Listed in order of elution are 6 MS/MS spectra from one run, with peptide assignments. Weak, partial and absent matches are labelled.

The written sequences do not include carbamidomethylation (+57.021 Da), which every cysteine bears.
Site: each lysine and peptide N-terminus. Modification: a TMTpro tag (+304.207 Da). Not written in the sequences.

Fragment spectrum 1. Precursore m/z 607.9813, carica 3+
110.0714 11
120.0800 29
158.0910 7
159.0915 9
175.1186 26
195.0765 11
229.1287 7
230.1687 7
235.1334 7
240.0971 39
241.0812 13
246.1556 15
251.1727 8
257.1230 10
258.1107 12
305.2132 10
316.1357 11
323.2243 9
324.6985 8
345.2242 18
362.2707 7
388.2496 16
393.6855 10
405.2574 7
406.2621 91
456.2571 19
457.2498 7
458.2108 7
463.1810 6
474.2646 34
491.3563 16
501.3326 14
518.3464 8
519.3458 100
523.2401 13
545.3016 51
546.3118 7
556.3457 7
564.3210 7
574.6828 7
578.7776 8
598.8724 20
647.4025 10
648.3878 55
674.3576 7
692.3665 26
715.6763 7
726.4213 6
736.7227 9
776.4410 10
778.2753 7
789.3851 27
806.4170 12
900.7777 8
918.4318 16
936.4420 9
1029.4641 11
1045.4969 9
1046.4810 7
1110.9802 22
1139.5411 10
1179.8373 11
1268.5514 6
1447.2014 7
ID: TLEQQEN(-nh3)FAEVAR 0.60 / TLEQQ(-nh3)ENFAEVAR 0.10 / none of these 0.30
Peak assignments for the first candidate: y1 175.12; y2 246.16; y3 345.22; y4 474.26; y5 545.30; y6 692.37; y7 789.39; y8 918.43; y9 1046.48; b1 406.26; b2 519.35; b3 648.39; b4 776.44; y1-NH3 158.09; y2-NH3 229.13; y4-H2O 456.26; y6-H2O 674.36; y9-NH3 1029.46; y10-H2O²⁺ 578.78; b2-H2O 501.33; a2 491.36; internal-QQ 257.12; imm F 120.08; tag ion 305.21

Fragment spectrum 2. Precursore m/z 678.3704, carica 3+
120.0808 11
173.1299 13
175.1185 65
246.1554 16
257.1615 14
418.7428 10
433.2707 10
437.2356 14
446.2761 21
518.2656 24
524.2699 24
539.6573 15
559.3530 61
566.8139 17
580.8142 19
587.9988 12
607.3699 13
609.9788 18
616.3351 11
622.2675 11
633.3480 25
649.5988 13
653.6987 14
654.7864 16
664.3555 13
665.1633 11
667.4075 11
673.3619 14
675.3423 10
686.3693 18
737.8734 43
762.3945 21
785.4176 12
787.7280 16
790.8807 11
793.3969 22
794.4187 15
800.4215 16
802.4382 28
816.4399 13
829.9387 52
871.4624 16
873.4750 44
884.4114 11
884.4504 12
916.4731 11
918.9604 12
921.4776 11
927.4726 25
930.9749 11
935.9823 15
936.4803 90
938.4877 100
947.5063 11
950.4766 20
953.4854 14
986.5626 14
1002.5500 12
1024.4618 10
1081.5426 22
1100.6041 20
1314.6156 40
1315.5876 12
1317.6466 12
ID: EVERDNLAQDLATVR 0.99
Error: +1.0 ppm; Matched intensity: 40%; Stretches of unproven order: V2-E3, R4-D5, Q9-D10, T13-V14
Peak assignments: y1 175.12; y4 446.28; y5 559.35; y7 802.44; y8 873.48; y8²⁺ 437.24; y9 986.56; y10 1100.60; y12²⁺ 686.37; y14²⁺ 800.42; b6²⁺ 524.27; b7²⁺ 580.81; b8²⁺ 616.34; b10²⁺ 737.87; b11²⁺ 794.42; b12²⁺ 829.94; y2-NH3 257.16; y7-NH3 785.42; b5-NH3 916.47; b13-H2O²⁺ 871.46; b14-NH3²⁺ 921.48

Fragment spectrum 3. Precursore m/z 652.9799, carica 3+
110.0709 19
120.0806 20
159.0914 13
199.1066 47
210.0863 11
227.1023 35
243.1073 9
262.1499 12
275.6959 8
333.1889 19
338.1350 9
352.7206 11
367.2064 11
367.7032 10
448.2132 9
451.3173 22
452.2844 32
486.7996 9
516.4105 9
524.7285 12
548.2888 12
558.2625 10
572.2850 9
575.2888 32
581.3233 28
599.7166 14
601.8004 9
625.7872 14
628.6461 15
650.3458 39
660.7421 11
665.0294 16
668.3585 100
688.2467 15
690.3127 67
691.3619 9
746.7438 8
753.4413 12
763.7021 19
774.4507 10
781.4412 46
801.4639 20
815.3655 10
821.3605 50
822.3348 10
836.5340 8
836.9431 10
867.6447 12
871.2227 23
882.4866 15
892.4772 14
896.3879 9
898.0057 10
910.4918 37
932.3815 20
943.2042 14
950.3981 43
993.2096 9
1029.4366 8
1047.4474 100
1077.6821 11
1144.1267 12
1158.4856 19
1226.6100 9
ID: FESLEPEMN(deam)NQASR 0.99
Error: -2.1 ppm; Matched intensity: 63%; Stretches of unproven order: N10-Q11, S13-R14
Peak assignments: y2 262.15; y3 333.19; y5 575.29; y6 690.31; y7 821.36; y8 950.40; y9 1047.45; b1 452.28; b2 581.32; b3 668.36; b4 781.44; b5 910.49; y5-NH3 558.26; y8-H2O 932.38; y9-H2O 1029.44; y10-H2O 1158.49; b3-H2O 650.35; b5-H2O 892.48; a4 753.44; a5 882.49; internal-EP-CO 199.11; internal-EP 227.10; internal-NQ 243.11; imm F 120.08

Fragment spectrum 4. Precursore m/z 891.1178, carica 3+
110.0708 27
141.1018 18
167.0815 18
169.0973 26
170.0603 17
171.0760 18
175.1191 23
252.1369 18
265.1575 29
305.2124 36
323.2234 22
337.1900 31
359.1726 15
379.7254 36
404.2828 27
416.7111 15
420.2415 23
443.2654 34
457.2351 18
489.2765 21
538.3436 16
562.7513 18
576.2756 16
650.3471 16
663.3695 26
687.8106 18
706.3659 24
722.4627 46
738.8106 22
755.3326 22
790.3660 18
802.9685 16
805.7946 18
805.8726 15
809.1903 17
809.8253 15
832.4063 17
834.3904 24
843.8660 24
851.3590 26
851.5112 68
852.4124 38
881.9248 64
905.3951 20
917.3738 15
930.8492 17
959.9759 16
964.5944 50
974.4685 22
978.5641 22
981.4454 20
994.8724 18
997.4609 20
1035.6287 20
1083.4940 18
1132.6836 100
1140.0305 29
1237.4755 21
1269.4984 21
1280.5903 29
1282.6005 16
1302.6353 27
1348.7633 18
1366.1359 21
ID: DERGSAADSEESPAIEAIHLLR with an M+1 precursor 0.85 / none of these 0.15
Matched intensity: 29%; Stretches of unproven order: E2-E10, E11-S12, A17-I18, H19-L21
Peak assignments: y1 175.12; y4 538.34; y6 722.46; y7 851.51; y8 964.59; y9 1035.63; y10 1132.68; y12 1348.76; b1 420.24; b5-NH3 832.41; b5-NH3²⁺ 416.71; imm H 110.07; tag ion 305.21

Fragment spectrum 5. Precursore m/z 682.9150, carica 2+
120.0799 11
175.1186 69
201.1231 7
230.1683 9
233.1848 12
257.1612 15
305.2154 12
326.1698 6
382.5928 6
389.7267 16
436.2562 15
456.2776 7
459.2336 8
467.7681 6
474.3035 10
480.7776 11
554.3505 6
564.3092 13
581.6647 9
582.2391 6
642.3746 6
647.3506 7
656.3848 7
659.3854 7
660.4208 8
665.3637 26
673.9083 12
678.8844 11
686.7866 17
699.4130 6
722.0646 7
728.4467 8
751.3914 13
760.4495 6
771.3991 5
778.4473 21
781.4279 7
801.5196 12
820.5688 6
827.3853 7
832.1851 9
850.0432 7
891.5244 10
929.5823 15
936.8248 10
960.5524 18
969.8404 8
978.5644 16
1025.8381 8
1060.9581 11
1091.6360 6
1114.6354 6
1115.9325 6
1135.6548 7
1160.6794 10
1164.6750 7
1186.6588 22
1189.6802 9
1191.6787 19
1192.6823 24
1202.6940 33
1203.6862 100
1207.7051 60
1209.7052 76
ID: MQTLLSLVR 0.99
Error: -2.0 ppm; Matched intensity: 29%; Stretches of unproven order: none
Peak assignments: y1 175.12; y4 474.30; y7 801.52; y8 929.58; b1 436.26; b2 564.31; b3 665.36; b4 778.45; b5 891.52; b6 978.56; b7 1091.64; y2-NH3 257.16; b3-H2O 647.35; b6-H2O 960.55; precursor-H2O²⁺ 673.91; tag ion 305.22

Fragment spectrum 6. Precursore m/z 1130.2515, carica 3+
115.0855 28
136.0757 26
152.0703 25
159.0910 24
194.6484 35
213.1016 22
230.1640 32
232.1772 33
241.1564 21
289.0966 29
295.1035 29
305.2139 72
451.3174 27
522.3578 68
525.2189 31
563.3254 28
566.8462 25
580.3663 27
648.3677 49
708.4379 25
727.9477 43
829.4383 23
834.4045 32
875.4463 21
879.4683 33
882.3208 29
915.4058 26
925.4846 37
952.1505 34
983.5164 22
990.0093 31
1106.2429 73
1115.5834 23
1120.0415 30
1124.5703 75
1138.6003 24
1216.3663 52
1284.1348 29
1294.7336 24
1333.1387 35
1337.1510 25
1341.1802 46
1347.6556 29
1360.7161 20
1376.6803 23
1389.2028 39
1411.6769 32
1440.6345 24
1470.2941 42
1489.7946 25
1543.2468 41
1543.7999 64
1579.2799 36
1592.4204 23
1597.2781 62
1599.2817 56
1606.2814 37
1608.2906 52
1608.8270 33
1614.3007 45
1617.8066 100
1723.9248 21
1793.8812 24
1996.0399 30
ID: SGPFGQIFRPD(-h2o)NFVFGQSGAGNNWAK 0.30 / S(-h2o)GPFGQIFRPDNFVFGQSGAGNNWAK 0.05 / none of these 0.65
Peak assignments for the first candidate: y1 451.32; y2 522.36; y3 708.44; b8 1138.60; b9 1294.73; b13²⁺ 875.45; b15 1996.04; b22²⁺ 1284.13; b23²⁺ 1341.18; y11-NH3 1376.68; b15-NH3²⁺ 990.01; precursor-NH3³⁺ 1124.57; imm W 159.09; tag ion 305.21

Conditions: This sample is of Homo sapiens origin. The sample: run type: fraction series; material: spinal cord tissue; extract: high-pH reversed-phase peptide fraction; fraction: 43. Digested with trypsin. The instrument in this experiment was Orbitrap Astral; ions were fragmented by HCD.